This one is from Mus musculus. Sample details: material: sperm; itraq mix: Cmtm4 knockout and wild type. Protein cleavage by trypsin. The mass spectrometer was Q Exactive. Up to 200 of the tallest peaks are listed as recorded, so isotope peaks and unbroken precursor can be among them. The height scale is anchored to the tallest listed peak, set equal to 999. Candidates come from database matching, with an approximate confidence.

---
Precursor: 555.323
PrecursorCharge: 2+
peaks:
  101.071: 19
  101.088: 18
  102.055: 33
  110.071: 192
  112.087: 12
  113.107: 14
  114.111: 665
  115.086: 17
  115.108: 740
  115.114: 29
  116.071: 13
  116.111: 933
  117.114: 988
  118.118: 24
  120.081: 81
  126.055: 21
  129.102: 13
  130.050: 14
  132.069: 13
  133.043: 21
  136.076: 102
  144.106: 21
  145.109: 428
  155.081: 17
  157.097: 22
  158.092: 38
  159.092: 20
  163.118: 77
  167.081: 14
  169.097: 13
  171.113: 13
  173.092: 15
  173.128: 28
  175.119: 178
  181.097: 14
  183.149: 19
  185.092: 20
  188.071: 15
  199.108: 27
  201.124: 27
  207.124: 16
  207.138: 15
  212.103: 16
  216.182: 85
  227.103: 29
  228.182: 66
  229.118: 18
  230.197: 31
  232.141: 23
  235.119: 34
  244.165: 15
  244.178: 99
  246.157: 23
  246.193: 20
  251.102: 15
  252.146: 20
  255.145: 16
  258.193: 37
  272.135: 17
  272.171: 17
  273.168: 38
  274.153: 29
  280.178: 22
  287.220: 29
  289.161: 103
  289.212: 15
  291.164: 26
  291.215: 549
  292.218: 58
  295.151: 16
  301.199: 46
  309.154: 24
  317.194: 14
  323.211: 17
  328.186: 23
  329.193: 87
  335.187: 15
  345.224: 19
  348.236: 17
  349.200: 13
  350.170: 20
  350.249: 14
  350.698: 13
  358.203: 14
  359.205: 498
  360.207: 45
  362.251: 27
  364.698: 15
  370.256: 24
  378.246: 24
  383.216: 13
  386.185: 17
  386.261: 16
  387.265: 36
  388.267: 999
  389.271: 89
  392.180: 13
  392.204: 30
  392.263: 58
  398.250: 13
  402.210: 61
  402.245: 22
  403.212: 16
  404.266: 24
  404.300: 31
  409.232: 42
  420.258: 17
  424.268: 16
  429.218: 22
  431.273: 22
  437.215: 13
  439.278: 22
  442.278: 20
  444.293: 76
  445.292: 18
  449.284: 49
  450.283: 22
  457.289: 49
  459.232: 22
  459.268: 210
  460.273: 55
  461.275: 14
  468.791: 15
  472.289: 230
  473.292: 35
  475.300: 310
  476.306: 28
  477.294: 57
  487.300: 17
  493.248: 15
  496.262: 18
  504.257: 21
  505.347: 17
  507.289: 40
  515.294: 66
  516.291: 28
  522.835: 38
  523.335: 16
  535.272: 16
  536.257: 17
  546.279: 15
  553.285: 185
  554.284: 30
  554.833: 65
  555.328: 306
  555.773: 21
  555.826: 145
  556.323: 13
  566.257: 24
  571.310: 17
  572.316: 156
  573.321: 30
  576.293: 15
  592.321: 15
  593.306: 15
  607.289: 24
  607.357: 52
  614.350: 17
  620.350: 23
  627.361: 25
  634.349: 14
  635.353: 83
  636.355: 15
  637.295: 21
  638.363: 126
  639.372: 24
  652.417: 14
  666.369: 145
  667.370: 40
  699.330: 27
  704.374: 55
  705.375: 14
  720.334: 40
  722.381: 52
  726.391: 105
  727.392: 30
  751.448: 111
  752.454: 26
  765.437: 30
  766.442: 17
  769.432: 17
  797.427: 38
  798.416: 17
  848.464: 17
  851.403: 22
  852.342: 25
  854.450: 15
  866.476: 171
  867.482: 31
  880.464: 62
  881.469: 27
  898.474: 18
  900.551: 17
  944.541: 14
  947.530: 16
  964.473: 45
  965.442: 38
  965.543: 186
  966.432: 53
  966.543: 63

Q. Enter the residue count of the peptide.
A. A total of 7 residues.

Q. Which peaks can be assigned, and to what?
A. y1 (291.215), y2 (388.267), y3 (475.300), y4 (638.363), y5 (751.448), y6 (866.476), b1 (244.178), b2 (359.205), b3 (472.289), b4 (635.353), b5 (722.381), y2-H2O (370.256), y3-H2O (457.289), y4-H2O (620.350), y6-H2O (848.464), b5-H2O (704.374), a1 (216.182), a3 (444.293), a4 (607.357), prec^2 (555.328), int(SP-CO) (157.097), int(SP-H2O) (167.081), int(SP) (185.092), int(DL-CO) (201.124), int(DL) (229.118), int(YS) (251.102), int(DLY) (392.180), immonium Y (136.076), whole tag (145.109), tag reporter (114.111), tag reporter (115.108), tag reporter (115.114), tag reporter (116.111), tag reporter (117.114), tag reporter+i (118.118), y1+i (292.218), b2+i (360.207), y2+i (389.271), a3+i (445.292), b3+i (473.292), y3+i (476.306), prec^2+i (555.826), prec^2+2i (556.323), b4+i (636.355), y4+i (639.372), b5-H2O+i (705.375), y5+i (752.454), y6+i (867.482)

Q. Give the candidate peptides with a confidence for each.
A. (itraq4)-VDLYSPK(itraq4) 99%

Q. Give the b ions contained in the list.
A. b1, b2, b3, b4 and b5.